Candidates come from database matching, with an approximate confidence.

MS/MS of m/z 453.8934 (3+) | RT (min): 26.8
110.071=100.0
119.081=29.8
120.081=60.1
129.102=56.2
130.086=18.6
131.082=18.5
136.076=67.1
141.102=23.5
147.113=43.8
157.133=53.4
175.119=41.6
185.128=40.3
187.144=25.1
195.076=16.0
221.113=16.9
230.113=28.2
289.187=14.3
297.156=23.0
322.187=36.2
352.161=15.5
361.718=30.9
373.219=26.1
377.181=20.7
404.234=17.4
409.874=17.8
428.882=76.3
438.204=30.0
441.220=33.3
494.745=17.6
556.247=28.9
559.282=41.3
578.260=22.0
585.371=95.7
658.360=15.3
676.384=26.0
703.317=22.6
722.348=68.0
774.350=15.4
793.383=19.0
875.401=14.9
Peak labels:
y1 +R	175.119
y3 +HE	441.220
y3^2+	221.113
y4 +D	556.247
y5 +F	703.317
y5^2+	352.161
y6 +A	774.350
y7 +T	875.401
y7^2+	438.204
y8^2+ +I	494.745
imm. H	110.071
imm. F	120.081
Call: EK(gg)ITAFDHER 99%
PTMs: a diglycine remnant of ubiquitin on K2
Calculated monoisotopic mass: 1358.6579 Da
Matched intensity: 29%
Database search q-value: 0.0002
Source protein: Catalase (A0A0F7SEQ8)
Protein's organism: Phaffia rhodozyma
Precursor neutral mass: 1358.658 Da
Order taken from the database: E1-K2, H8-E9
Another precursor seems to contribute: LAYGEPTR, charge 2, m/z 453.74; its peaks: b2 185.128, y3 373.219, y5 559.282, y6 722.348, y7 793.383

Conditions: Source species: Phaffia rhodozyma. Conditions of this sample: strain: CBS 6938; material: cells; time: 12 h culture; extract: K-ε-GG ubiquitin remnant peptide enrichment. The protease used was trypsin. The instrument was Q Exactive HF-X, and the fragmentation method was HCD.